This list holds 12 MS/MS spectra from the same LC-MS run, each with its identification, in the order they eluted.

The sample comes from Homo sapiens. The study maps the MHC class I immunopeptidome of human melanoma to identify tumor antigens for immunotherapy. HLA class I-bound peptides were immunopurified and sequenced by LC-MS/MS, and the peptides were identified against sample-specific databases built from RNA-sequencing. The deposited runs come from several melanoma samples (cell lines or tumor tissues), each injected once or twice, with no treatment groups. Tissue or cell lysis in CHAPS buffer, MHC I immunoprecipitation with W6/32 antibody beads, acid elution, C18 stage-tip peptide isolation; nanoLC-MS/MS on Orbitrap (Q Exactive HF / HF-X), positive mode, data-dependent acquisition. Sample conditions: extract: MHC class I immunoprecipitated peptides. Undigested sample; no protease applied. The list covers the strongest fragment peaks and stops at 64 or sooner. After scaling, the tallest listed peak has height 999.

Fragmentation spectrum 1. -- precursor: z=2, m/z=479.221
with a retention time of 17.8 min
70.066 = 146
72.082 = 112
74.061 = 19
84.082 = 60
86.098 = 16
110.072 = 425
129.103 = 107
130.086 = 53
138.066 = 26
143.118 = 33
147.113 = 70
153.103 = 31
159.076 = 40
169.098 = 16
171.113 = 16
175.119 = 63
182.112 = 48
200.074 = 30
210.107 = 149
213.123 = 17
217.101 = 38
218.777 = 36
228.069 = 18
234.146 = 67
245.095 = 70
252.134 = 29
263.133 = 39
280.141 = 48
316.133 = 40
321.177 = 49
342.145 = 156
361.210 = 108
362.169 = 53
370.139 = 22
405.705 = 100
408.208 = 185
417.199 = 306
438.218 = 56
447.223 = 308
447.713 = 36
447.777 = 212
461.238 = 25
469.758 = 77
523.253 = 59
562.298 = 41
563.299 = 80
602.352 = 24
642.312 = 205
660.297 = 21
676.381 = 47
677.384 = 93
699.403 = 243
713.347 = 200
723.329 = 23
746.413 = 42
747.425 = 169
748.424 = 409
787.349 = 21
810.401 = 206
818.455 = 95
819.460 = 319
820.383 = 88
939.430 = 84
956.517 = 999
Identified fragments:
147.113 y1
234.146 y2
321.177 y3
408.208 y4
642.312 y6
713.347 y7
810.401 y8
405.705 y8^2
245.095 b2
316.133 b3
129.103 y1-18
130.086 y1-17
461.238 y5-18
252.134 b3-64
660.297 b7-64
217.101 a2
447.223 parent-64^2
70.066 P immonium
84.082 K-17 immonium
Interpretation: M[+15.9949]PAYASSSK
Posterior probability: 0.99
Mods: oxidation on M1 | Explained intensity: 28% | Cleavages seen: 7 of 8 | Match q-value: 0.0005 | Taxon: Homo sapiens | Order not shown by the fragments: Y4-A5

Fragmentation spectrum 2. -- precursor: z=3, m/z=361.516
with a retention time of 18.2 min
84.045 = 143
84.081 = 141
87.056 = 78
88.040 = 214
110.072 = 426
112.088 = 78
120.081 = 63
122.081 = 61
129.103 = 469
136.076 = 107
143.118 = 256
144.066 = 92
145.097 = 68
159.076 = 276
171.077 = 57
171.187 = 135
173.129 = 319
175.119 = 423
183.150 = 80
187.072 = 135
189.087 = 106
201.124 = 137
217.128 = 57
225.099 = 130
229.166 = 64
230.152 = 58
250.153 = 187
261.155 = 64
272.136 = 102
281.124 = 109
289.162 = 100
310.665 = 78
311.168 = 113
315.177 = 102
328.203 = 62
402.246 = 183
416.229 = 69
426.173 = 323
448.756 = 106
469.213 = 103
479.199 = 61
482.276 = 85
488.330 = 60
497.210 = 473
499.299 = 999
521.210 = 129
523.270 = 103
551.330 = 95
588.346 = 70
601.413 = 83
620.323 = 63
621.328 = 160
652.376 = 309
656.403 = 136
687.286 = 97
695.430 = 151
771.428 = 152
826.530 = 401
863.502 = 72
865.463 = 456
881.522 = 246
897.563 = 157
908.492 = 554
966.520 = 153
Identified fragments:
175.119 y1
289.162 y2
402.246 y3
499.299 y4
250.153 y4^2
225.099 b2
426.173 b4
497.210 b5
272.136 y2-17
482.276 y4-17
479.199 b5-18
469.213 a5
87.056 N immonium
110.072 H immonium
112.088 R-17 immonium
Interpretation: HSSNASPINR
Posterior probability: 0.99
Mods: none | Explained intensity: 34% | Cleavages seen: 7 of 9 | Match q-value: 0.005 | Taxon: Homo sapiens | Order not shown by the fragments: H1-S2, S3-N4

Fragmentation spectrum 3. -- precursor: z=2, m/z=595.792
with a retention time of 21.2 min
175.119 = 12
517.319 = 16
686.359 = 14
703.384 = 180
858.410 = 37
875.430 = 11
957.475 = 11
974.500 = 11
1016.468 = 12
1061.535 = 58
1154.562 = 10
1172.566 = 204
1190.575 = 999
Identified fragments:
175.119 y1
517.319 y4
703.384 y6
875.430 y8
974.500 y9
1061.535 y10
1016.468 b10
686.359 y6-17
858.410 y8-17
957.475 y9-17
1190.575 parent
Interpretation: ESVGDGERVSR
Posterior probability: 0.99
Mods: none | Explained intensity: 86% | Cleavages seen: 6 of 10 | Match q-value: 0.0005 | Taxon: Homo sapiens | Order not shown by the fragments: G4-D5, G6-E7, R8-S10

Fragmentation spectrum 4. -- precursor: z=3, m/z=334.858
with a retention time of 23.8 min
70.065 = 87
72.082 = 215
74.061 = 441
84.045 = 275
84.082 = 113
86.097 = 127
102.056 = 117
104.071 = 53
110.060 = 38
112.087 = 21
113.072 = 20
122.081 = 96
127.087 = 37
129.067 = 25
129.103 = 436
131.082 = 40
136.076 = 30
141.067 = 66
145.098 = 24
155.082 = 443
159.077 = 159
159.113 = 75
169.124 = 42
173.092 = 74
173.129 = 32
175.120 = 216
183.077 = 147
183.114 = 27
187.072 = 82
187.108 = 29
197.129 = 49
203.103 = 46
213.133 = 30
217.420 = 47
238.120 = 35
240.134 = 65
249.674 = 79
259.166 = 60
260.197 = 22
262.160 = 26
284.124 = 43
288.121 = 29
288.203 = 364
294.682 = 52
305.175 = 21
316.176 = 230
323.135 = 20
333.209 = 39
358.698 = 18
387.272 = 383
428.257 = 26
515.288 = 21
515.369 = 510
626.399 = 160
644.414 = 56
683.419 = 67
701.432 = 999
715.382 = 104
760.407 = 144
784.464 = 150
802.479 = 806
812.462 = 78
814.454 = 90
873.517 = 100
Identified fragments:
175.120 y1
288.203 y2
387.272 y3
515.369 y4
644.414 y5
701.432 y6
802.479 y7
873.517 y8
249.674 y4-17^2
626.399 y5-18
683.419 y6-18
784.464 y7-18
428.257 y8-18^2
183.077 b2-18
284.124 b3-18
102.056 a1
173.092 a2
131.082 internal TG-28
141.067 internal TG-18
159.077 internal TG
187.072 internal GE
288.121 internal TGE
72.082 V immonium
74.061 T immonium
84.045 E-18 immonium
84.082 K-17 immonium
86.097 L/I immonium
112.087 R-17 immonium
Interpretation: EATGEKVLR
Posterior probability: 0.99
Mods: none | Explained intensity: 69% | Cleavages seen: 8 of 8 | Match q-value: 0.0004 | Taxon: Homo sapiens | Order not shown by the fragments: none

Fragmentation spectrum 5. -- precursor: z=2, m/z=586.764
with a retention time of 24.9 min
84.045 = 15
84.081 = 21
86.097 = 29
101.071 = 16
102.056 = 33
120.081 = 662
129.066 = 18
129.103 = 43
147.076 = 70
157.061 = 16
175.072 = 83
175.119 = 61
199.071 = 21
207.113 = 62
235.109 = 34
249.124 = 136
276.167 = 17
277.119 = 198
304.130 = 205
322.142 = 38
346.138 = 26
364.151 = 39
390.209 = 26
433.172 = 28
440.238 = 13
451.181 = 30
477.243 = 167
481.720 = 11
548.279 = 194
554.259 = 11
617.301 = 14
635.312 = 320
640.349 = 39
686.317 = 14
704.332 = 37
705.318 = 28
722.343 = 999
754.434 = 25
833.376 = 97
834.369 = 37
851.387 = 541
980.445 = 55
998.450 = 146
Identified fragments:
175.119 y1
276.167 y2
390.209 y3
477.243 y4
548.279 y5
635.312 y6
722.343 y7
851.387 y8
998.450 y9
175.072 b2
322.142 b3
451.181 b4
617.301 y6-18
704.332 y7-18
705.318 y7-17
833.376 y8-18
980.445 y9-18
157.061 b2-18
304.130 b3-18
433.172 b4-18
147.076 a2
207.113 internal SF-28
235.109 internal SF
249.124 internal FE-28
277.119 internal FE
346.138 internal SFE-18
364.151 internal SFE
84.045 E-18 immonium
102.056 E immonium
120.081 F immonium
Interpretation: SSFESSASNTR
Posterior probability: 0.99
Mods: none | Explained intensity: 94% | Cleavages seen: 9 of 10 | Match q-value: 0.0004 | Taxon: Homo sapiens | Order not shown by the fragments: none

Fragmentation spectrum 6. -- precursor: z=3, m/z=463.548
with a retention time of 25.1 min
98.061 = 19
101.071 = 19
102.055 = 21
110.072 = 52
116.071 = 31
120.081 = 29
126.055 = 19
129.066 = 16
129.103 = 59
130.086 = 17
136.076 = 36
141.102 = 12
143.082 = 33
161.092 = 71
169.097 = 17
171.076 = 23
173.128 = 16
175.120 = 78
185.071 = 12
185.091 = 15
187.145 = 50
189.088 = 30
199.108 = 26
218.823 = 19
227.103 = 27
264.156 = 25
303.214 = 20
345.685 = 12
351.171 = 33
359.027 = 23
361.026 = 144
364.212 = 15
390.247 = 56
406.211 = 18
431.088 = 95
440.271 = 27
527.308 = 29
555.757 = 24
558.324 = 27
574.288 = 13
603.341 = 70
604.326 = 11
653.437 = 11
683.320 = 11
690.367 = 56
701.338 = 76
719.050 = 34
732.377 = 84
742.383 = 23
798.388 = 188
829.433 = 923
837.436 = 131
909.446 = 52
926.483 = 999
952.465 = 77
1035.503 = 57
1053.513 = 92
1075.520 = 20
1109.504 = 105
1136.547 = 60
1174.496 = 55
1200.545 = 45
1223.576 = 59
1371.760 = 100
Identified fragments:
175.120 y1
303.214 y2
390.247 y3
527.308 y4
264.156 y4^2
690.367 y5
345.685 y5^2
837.436 y6
952.465 y7
1053.513 y8
1200.545 y9
189.088 b2
1035.503 y8-18
1136.547 y9-64
1223.576 y10-64
171.076 b2-18
161.092 a2
110.072 H immonium
120.081 F immonium
136.076 Y immonium
Interpretation: TSM[+15.9949]TDFYHSKR
Posterior probability: 0.99
Mods: oxidation on M3 | Explained intensity: 22% | Cleavages seen: 9 of 10 | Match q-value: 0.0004 | Taxon: Homo sapiens | Order not shown by the fragments: T1-S2

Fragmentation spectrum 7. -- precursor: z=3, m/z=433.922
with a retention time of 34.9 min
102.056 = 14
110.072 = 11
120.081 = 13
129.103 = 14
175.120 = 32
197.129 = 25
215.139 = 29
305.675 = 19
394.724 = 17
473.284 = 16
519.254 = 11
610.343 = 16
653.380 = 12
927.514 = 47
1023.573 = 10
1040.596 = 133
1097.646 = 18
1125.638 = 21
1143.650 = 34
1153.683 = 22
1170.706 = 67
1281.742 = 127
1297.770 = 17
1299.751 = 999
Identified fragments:
175.120 y1
519.254 y4
394.724 y6^2
1170.706 y9
1125.638 b9
927.514 y7-17
1040.596 y8-17
1153.683 y9-17
102.056 a1
215.139 a2
1097.646 a9
1299.751 parent
Interpretation: EILRLRQSER
Posterior probability: 0.90
Mods: none | Explained intensity: 82% | Cleavages seen: 4 of 9 | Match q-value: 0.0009 | Taxon: Homo sapiens | Order not shown by the fragments: I2-R4, L5-R6, Q7-E9

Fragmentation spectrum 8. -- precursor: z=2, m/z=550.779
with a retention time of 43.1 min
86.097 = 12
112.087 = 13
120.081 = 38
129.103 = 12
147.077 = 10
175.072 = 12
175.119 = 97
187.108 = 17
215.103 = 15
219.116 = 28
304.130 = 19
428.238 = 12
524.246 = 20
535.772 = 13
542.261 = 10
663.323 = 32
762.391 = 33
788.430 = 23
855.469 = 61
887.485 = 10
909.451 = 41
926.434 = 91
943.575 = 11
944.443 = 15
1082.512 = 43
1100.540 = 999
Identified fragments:
175.119 y1
524.246 y4
175.072 b2
926.434 b8
663.323 y5-17
762.391 y6-17
909.451 y7-17
304.130 b3-18
147.077 a2
542.261 parent-17^2
112.087 R-17 immonium
120.081 F immonium
Interpretation: SSFVRSFDR
Posterior probability: 0.90
Mods: none | Explained intensity: 25% | Cleavages seen: 3 of 8 | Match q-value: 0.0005 | Taxon: Homo sapiens | Order not shown by the fragments: F3-R5, S6-D8

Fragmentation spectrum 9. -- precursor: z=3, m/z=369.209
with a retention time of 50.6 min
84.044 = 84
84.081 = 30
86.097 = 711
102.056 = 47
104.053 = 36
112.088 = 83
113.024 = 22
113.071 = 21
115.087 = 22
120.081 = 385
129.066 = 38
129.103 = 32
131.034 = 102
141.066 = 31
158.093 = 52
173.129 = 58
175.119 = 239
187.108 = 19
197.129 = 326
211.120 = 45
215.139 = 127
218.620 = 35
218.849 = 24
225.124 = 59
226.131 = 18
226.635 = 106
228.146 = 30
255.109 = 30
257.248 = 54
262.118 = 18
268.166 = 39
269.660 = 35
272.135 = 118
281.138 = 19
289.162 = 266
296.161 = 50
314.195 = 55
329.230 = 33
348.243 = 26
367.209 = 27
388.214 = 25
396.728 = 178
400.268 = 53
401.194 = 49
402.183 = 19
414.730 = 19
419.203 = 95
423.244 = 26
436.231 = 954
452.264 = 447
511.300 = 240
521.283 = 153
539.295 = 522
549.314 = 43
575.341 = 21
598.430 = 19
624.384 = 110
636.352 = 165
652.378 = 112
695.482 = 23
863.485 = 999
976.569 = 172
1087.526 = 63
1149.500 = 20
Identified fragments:
175.119 y1
289.162 y2
436.231 y3
218.620 y3^2
549.314 y4
636.352 y5
396.728 y6^2
863.485 y7
976.569 y8
158.093 y1-17
272.135 y2-17
419.203 y3-17
388.214 y6-17^2
423.244 y7-18^2
225.124 b2-18
296.161 b3-18
452.264 b4-18
226.635 b4-18^2
539.295 b5-18
652.378 b6-18
102.056 a1
215.139 a2
228.146 internal AR
262.118 internal FN
84.044 E-18 immonium
86.097 L/I immonium
112.088 R-17 immonium
120.081 F immonium
Interpretation: ELARSLFNR
Posterior probability: 0.99
Mods: none | Explained intensity: 76% | Cleavages seen: 8 of 8 | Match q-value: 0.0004 | Taxon: Homo sapiens | Order not shown by the fragments: none

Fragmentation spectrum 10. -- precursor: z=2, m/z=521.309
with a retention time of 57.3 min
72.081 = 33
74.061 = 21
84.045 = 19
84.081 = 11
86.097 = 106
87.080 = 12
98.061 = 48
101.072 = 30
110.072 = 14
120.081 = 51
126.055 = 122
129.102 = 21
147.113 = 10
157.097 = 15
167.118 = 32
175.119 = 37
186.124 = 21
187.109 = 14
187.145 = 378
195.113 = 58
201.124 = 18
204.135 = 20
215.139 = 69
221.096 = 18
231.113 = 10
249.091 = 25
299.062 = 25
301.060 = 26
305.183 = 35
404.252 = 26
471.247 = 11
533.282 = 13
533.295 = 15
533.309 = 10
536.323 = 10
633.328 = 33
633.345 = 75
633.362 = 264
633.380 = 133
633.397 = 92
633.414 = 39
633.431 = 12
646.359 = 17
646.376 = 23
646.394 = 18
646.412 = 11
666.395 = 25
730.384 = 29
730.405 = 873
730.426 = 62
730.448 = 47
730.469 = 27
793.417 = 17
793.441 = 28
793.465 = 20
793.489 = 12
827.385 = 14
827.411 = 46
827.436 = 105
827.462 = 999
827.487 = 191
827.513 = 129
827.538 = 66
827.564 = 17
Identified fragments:
175.119 y1
536.323 y4
633.380 y5
730.426 y6
827.487 y7
215.139 b2
74.061 a1
187.145 a2
72.081 V immonium
86.097 L/I immonium
Interpretation: TIPPPYVVR
Posterior probability: 0.98
Mods: none | Explained intensity: 22% | Cleavages seen: 5 of 8 | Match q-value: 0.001 | Taxon: Homo sapiens | Order not shown by the fragments: T1-I2, Y6-V8

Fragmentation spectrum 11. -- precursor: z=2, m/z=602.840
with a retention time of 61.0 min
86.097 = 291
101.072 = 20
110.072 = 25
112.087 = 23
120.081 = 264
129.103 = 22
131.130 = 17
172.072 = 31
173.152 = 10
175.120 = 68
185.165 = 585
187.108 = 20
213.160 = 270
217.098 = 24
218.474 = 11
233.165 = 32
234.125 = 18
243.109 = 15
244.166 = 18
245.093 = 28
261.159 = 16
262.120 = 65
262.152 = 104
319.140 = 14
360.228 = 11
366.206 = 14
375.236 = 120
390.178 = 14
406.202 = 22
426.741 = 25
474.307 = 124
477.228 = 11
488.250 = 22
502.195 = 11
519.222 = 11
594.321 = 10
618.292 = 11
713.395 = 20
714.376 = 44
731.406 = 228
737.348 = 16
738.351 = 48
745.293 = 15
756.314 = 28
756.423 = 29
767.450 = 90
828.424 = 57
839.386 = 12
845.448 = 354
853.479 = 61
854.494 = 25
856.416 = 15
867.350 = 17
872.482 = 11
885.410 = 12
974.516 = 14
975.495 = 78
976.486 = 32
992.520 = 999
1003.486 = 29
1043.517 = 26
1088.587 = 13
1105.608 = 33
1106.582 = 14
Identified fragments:
175.120 y1
262.152 y2
375.236 y3
474.307 y4
731.406 y6
366.206 y6^2
845.448 y7
992.520 y8
1105.608 y9
213.160 b2
360.228 b3
713.395 y6-18
714.376 y6-17
828.424 y7-17
974.516 y8-18
975.495 y8-17
488.250 y8-17^2
1088.587 y9-17
185.165 a2
594.321 parent-17^2
233.165 internal IF-28
234.125 internal FN-28
243.109 internal NQ
261.159 internal IF
262.120 internal FN
390.178 internal FNQ
519.222 internal FNQE
86.097 L/I immonium
101.072 Q immonium
112.087 R-17 immonium
120.081 F immonium
Interpretation: VIFNQEVISR
Posterior probability: 0.99
Mods: none | Explained intensity: 83% | Cleavages seen: 8 of 9 | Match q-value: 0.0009 | Taxon: Homo sapiens | Order not shown by the fragments: Q5-E6

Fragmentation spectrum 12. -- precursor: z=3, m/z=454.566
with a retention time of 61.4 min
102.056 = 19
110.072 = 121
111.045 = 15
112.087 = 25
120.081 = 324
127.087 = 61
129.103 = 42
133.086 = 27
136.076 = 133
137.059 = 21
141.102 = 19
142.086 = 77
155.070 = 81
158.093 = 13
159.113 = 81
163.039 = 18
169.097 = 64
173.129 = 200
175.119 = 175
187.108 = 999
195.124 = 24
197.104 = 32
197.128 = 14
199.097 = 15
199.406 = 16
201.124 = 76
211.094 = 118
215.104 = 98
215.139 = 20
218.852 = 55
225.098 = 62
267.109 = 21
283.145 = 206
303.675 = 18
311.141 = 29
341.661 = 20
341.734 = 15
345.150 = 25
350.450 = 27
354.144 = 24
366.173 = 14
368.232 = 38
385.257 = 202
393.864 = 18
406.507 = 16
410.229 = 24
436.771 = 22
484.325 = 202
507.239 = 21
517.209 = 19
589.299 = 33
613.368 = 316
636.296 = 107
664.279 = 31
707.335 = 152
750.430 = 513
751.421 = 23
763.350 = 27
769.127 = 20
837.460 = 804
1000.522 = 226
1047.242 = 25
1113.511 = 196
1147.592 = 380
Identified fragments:
175.119 y1
385.257 y3
484.325 y4
613.368 y5
750.430 y6
837.460 y7
1000.522 y8
1147.592 y9
215.104 b2
158.093 y1-17
368.232 y3-17
410.229 y7-18^2
187.108 a2
197.104 internal SH-28
197.128 internal VP
225.098 internal SH
267.109 internal HE
283.145 internal FY-28
311.141 internal FY
354.144 internal SHE
517.209 internal YSHE
102.056 E immonium
110.072 H immonium
112.087 R-17 immonium
120.081 F immonium
136.076 Y immonium
Interpretation: DVFYSHEVPLR
Posterior probability: 0.99
Mods: none | Explained intensity: 73% | Cleavages seen: 8 of 10 | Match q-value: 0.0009 | Taxon: Homo sapiens | Order not shown by the fragments: D1-V2, P9-L10